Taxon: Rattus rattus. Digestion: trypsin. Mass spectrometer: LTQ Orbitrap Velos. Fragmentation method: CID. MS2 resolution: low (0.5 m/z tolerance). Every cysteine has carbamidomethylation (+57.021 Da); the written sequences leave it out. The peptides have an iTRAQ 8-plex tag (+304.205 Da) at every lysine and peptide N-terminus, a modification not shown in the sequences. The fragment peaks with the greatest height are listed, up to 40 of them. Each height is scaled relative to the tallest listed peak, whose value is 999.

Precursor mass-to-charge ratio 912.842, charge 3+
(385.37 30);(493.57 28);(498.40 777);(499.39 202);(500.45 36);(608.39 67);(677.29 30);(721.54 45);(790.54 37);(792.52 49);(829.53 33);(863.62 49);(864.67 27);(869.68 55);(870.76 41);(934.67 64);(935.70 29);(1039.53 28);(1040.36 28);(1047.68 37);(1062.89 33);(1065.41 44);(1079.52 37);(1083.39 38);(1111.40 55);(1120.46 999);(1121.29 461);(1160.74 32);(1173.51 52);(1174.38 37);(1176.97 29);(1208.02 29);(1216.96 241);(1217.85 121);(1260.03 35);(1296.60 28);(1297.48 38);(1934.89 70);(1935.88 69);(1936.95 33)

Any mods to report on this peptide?
Negative.

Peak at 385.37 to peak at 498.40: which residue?
Gap of 113.03 observed, consistent with residue mass 113.08 for leucine or isoleucine (L/I).

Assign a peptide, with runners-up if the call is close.
SSELAAALLSVYLERSEDLPLR, 0.99

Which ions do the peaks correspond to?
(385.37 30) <y3>;(493.57 28) <y8++>;(498.40 777) <y4>;(499.39 202) <y4 M+1>;(500.45 36) <unassigned>;(608.39 67) <b3>;(677.29 30) <unassigned>;(721.54 45) <b4>;(790.54 37) <unassigned>;(792.52 49) <b5>;(829.53 33) <y7>;(863.62 49) <b6>;(864.67 27) <b6 M+1>;(869.68 55) <unassigned>;(870.76 41) <unassigned>;(934.67 64) <b7>;(935.70 29) <b7 M+1>;(1039.53 28) <unassigned>;(1040.36 28) <unassigned>;(1047.68 37) <b8>;(1062.89 33) <b17++>;(1065.41 44) <y19++>;(1079.52 37) <unassigned>;(1083.39 38) <unassigned>;(1111.40 55) <b18-H2O++>;(1120.46 999) <b18++>;(1121.29 461) <unassigned>;(1160.74 32) <b9>;(1173.51 52) <y21++>;(1174.38 37) <unassigned>;(1176.97 29) <b19++>;(1208.02 29) <unassigned>;(1216.96 241) <b20-NH3++>;(1217.85 121) <unassigned>;(1260.03 35) <unassigned>;(1296.60 28) <unassigned>;(1297.48 38) <unassigned>;(1934.89 70) <unassigned>;(1935.88 69) <unassigned>;(1936.95 33) <unassigned>

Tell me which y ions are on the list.
y3, y4, y7, y8, y19 and y21.

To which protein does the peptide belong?
Extended synaptotagmin-1 (Esyt1, Q9Z1X1, Rattus norvegicus), residues 781 to 802.

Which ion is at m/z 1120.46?
The signal at m/z 1120.46 is annotated b18++: the first 18 residues (SSELAAALLSVYLERSED), charge 2+.